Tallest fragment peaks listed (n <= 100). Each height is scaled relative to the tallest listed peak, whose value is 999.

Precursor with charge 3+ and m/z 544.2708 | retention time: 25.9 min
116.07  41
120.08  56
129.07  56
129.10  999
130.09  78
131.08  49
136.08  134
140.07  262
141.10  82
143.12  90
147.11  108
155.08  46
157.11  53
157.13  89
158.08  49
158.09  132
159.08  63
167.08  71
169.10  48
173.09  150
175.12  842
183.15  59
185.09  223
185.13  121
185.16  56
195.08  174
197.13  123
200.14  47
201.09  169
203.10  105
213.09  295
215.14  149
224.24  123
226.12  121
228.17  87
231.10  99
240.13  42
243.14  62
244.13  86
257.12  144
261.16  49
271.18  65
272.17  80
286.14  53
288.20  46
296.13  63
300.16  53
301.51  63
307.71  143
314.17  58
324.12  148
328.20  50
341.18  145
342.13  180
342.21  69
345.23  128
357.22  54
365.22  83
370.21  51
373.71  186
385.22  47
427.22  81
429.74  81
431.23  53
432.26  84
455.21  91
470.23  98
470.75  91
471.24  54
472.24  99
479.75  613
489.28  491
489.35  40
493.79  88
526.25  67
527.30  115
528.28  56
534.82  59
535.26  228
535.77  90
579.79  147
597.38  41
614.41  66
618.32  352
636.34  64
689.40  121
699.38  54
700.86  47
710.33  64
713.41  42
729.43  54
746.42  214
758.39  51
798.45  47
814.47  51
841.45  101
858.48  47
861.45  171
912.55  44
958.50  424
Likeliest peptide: ETEIAEPDKEGGSLR [99%]
Elemental formula: C67H111N19O28 | Theoretical neutral mass: 1629.7846 Da | Backbone bonds with an ion: 11 of 14 | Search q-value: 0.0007 | From protein: citrate synthase (unknown stereospecificity) (OGH68_15845, A0ABY6I728) | Residues: 15-29 | Taxon: Streptomyces peucetius | Measured neutral mass: 1629.791 Da | Peptide ends: one end was not made by the enzyme | Order taken from the database: E1-T2, A5-E6, G12-S13
Fragment matches: 175.12 y1, 479.75 y9++, 489.28 y5, 958.50 y9, 618.32 y6, 213.09 b2-H2O, 746.42 y7, 373.71 y7++, 342.13 b3-H2O, 861.45 y8, 201.09 int(AE), 173.09 int(AE-CO), 215.14 int(EI-CO), 579.79 y11++, 341.18 int(PDK), 158.09 y1-NH3, 185.13 int(IA), 203.10 a2, 231.10 b2, 470.23 int(EPDK), 455.21 b4-H2O, 470.75 y9-H2O++, 157.13 int(IA-CO), 244.13 int(DK), 432.26 y4, 526.25 b5-H2O, 271.18 y2-NH3, 636.34 y12++, 243.14 int(EI), 314.17 int(EIA), 471.24 y9-NH3++, 157.11 y1-H2O, 431.23 y8++, 700.86 y13++, 288.20 y2

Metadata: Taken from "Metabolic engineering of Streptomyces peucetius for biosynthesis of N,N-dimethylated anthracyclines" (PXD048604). Sample: Streptomyces peucetius subsp. caesius. Enzyme used for proteolysis: trypsin. Mass spectrometer Q Exactive HF, fragmentation HCD.